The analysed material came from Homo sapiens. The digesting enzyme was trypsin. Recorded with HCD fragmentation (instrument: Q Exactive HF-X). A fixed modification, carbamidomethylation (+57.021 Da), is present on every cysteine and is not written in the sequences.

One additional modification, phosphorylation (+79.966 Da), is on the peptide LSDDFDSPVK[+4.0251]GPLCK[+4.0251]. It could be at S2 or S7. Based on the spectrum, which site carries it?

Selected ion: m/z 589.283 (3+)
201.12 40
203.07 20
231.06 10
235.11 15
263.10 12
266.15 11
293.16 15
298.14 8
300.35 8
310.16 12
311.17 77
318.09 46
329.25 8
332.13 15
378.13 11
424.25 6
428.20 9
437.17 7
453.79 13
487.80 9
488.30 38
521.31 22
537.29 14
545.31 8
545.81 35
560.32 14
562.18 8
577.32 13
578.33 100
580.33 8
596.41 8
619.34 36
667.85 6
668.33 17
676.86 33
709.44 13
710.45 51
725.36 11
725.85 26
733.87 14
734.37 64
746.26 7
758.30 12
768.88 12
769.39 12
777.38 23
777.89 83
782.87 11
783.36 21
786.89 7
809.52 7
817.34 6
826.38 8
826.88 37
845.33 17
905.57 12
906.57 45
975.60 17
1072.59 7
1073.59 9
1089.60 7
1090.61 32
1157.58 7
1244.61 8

Site: S7. Peptide: LSDDFDS[+79.9663]PVK[+4.0251]GPLCK[+4.0251]. The assignment to S7 agrees with b2 at 201.12, y12(2+) at 725.85 and y13(2+) at 783.36, while the assignment to S2 does not.

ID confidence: near certain, 99%
Fragment annotation:
201.12,b2
203.07,int SD
231.06,int DD
235.11,int DF-28
263.10,int DF
293.16,y2-18
298.14,b3-18
311.17,y2
318.09,int SDD
329.25,int PVK[+4.0251]
378.13,int DDF
424.25,y3
428.20,int GPLC
453.79,y8(2+)
488.30,y9-98(2+)
521.31,y4
537.29,y9(2+)
545.81,y10-98(2+)
578.33,y5
596.41,int PVK[+4.0251]GPL
619.34,y11-98(2+)
668.33,y11(2+)
676.86,y12-98(2+)
710.45,y6
725.85,y12(2+)
734.37,y13-98(2+)
777.89,y14-98(2+)
783.36,y13(2+)
809.52,y7
826.88,y14(2+)
906.57,y8
975.60,y9-98
1090.61,y10-98
1244.61,b12-98